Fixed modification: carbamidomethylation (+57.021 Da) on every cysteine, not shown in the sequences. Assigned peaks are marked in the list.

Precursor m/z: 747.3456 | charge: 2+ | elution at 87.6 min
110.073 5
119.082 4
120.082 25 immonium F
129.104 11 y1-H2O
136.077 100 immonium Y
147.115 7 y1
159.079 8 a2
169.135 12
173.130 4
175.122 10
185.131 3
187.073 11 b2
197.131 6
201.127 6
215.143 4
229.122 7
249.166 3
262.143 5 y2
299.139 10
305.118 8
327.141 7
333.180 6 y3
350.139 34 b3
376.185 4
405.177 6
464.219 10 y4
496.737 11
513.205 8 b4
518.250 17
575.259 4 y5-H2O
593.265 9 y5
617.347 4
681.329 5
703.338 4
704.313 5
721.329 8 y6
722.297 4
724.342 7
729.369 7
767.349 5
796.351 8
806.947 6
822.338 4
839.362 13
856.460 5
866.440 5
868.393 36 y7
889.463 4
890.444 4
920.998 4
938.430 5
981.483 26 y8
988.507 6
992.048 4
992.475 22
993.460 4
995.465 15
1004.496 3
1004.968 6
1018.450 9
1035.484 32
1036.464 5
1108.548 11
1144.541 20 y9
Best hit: DAYYIFQEMADK
Reliability: 99%
Runners-up: n/a
Theoretical neutral mass: 1492.6544 Da
Precursor mass error: +14.9 ppm
Share of listed intensity explained: 49%
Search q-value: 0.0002
Protein: Coatomer subunit epsilon (COPE, O14579)
Position in protein: 200-211
Species: Homo sapiens
Termini: one end was not made by the enzyme

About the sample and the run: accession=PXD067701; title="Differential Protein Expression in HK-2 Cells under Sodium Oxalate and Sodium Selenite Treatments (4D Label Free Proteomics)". Taxonomy: Homo sapiens. Sample conditions: strain: HK-2; material: cells. Digestion: trypsin. For these measurements the instrument was Q Exactive and fragmentation was done by HCD.